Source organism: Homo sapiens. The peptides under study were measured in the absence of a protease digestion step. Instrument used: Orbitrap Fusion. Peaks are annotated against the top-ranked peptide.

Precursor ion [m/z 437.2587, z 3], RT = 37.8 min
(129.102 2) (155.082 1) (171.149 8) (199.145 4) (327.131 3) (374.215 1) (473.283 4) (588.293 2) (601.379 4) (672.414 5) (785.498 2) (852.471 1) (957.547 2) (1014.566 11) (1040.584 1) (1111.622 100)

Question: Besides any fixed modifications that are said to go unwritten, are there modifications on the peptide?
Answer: No reportable modification.

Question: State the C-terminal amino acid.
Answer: Alanine, symbol A.

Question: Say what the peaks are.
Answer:
y3	374.22
y4	473.28
y5	601.38
y6	672.41
y7	785.50
y9	957.55
y10	1014.57
y11	1111.62
b2	199.15
a2	171.15
internal PG	155.08
internal PGGD	327.13

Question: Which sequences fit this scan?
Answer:
#1 VVPGGDLAKVQRA | 0.99

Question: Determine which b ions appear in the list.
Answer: b2.

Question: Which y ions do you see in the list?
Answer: y3, y4, y5, y6, y7, y9, y10 and y11.

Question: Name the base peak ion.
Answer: At m/z 1111.622 the ion is y11, which denotes the last 11 residues (PGGDLAKVQRA), charge 1+.